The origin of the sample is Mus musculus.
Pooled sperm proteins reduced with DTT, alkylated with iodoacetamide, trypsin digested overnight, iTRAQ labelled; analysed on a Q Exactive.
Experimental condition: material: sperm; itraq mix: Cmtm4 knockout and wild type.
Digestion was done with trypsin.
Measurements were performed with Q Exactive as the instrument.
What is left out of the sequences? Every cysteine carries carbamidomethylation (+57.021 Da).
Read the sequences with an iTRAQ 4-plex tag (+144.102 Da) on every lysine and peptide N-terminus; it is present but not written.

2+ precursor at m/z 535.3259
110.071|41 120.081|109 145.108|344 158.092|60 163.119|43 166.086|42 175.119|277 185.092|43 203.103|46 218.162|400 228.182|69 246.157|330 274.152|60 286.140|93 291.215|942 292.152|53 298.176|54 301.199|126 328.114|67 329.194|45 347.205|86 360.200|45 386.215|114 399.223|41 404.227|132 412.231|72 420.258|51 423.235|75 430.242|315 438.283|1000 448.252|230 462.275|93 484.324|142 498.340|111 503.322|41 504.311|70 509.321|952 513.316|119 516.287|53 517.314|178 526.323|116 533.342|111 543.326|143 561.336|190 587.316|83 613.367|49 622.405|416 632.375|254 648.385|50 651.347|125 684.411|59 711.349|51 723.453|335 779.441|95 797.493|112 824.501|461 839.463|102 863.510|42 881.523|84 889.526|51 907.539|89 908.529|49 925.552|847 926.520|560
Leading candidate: TTTLAFK (firm)
Modified residues: only the fixed ones
Elemental formula: C44[13C]6H84N10[15N]2O13
Monoisotopic mass: 1068.6423 Da
Precursor mass error: -4.7 ppm
Explained intensity: 60%
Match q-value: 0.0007
Measured neutral mass: 1068.637 Da
Peptide ends: one end was not made by the enzyme
Residues whose order the peaks leave open: none
Assignments: 291.215 y1 | 438.283 y2 | 509.321 y3 | 622.405 y4 | 723.453 y5 | 824.501 y6 | 246.157 b1 | 347.205 b2 | 448.252 b3 | 561.336 b4 | 632.375 b5 | 779.441 b6 | 329.194 b2-H2O | 430.242 b3-H2O | 543.326 b4-H2O | 218.162 a1 | 420.258 a3 | 533.342 a4 | 526.323 precursor-H2O 2+ | 185.092 int TT-H2O | 203.103 int TT | 120.081 imm(F) | 145.108 tag ion